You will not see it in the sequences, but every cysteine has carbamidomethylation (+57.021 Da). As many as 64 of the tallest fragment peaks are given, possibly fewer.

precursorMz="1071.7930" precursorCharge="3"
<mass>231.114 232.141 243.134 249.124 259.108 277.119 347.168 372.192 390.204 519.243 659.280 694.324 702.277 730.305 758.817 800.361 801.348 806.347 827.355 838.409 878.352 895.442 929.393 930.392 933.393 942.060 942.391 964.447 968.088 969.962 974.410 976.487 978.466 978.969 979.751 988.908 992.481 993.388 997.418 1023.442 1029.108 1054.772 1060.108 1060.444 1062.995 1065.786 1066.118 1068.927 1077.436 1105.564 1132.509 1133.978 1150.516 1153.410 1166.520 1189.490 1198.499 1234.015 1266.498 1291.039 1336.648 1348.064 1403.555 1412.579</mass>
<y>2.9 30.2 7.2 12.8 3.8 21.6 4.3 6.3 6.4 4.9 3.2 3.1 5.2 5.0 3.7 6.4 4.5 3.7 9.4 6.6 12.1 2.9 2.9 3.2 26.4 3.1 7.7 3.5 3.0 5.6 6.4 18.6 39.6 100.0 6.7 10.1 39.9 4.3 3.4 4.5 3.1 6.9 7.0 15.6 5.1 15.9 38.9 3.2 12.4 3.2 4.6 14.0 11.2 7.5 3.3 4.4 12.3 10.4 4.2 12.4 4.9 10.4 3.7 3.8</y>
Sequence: EFLENNAELCQPDHIHICDGSEEEN(deam)GR (0.99)
Mods: deamidation on N25; Chemical formula: C131H197N39O52S2; Calculated mass: 3212.3411 Da; Matched intensity: 54%; Taxon: Homo sapiens; Measured neutral mass: 3212.357 Da; Order not fixed by the main ion series: E1-F2, P12-D13, G20-E24, G26-R27
Fragment annotation:
232.14: y2
347.17: y3
878.35: y8
993.39: y9
1153.41: y10
1266.50: y11
1403.56: y12
702.28: y12++
758.82: y13++
827.36: y14++
933.39: y16++
997.42: y17++
1077.44: y18++
1133.98: y19++
1198.50: y20++
1234.02: y21++
1291.04: y22++
1348.06: y23++
1412.58: y24++
942.06: y24+++
979.75: y25+++
277.12: b2
390.20: b3
519.24: b4
988.91: y17-NH3++
1068.93: y18-NH3++
1189.49: y20-H2O++
259.11: b2-H2O
372.19: b3-H2O
730.31: b6-NH3
800.36: b7-H2O
801.35: b7-NH3
929.39: b8-H2O
930.39: b8-NH3
249.12: a2
1065.79: precursor-H2O+++
1066.12: precursor-NH3+++
243.13: internal-LE
942.39: y24+++ isotope

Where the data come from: The analysed material came from Homo sapiens. Sample conditions: clinical group: histologically normal; time: adult; material: kidney; extract: basic reversed-phase peptide fractionation; method: basic reversed-phase fractionation, LTQ Orbitrap Velos; fraction: 22. Cleaved with trypsin. MS2 fragmentation method: HCD.